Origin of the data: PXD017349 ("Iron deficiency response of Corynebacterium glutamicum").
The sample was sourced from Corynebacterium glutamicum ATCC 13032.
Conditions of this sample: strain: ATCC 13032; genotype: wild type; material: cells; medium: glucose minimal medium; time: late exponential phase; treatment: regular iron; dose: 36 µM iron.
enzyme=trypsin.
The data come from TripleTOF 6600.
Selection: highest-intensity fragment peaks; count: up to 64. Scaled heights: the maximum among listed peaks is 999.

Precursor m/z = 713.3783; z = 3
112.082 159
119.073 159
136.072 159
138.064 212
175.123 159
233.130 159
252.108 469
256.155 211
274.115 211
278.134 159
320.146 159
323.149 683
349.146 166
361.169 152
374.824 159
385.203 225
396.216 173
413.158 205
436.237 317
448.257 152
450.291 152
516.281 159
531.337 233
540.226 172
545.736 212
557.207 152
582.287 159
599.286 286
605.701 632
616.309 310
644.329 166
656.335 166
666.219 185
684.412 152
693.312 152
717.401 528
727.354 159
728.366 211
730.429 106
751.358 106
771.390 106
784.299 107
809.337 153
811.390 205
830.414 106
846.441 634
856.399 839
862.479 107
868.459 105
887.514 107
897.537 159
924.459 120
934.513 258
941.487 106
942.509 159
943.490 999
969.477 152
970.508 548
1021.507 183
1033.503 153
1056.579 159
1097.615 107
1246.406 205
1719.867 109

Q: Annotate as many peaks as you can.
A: y1 = 175.123; b2 = 252.108; b3 = 323.149; b4 = 436.237; y5 = 531.337; b5 = 599.286; y7 = 717.401; b6 = 727.354; y8 = 846.441; b7 = 856.399; a8 = 941.487; y9 = 943.490; b8 = 969.477; y10 = 1056.579

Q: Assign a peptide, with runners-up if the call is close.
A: NHAIYQELLLPEGESGVIR, 99%